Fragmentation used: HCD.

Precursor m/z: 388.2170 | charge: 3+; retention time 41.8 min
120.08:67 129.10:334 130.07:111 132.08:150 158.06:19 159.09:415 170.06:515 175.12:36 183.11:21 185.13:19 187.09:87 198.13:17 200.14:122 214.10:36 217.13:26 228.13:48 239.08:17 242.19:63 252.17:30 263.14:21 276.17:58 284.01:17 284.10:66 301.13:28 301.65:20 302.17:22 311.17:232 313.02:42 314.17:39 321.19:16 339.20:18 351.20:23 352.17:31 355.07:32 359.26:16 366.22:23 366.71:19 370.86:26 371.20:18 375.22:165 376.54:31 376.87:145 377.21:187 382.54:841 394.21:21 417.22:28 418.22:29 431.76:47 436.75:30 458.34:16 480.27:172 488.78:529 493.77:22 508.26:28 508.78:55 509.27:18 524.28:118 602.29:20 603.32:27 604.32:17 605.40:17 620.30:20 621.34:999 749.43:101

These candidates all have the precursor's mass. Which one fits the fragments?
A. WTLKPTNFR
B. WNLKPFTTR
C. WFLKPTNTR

B
Matching b and y ions: 2 for A, 11 for B and 3 for C.

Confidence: very strong, 99%
Labelled peaks: 175.12: y_1; 276.17: y_2; 377.21: y_3; 524.28: y_4; 621.34: y_5; 311.17: y_5++; 749.43: y_6; 375.22: y_6++; 431.76: y_7++; 488.78: y_8++; 301.13: b_2; 603.32: y_5-H2O; 302.17: y_5-H2O++; 366.22: y_6-H2O++; 366.71: y_6-NH3++; 480.27: y_8-NH3++; 284.10: b_2-NH3; 263.14: b_4-NH3++; 382.54: precursor-NH3+++; 200.14: internal NL-CO; 228.13: internal NL; 242.19: internal LK; 120.08: immonium F; 159.09: immonium W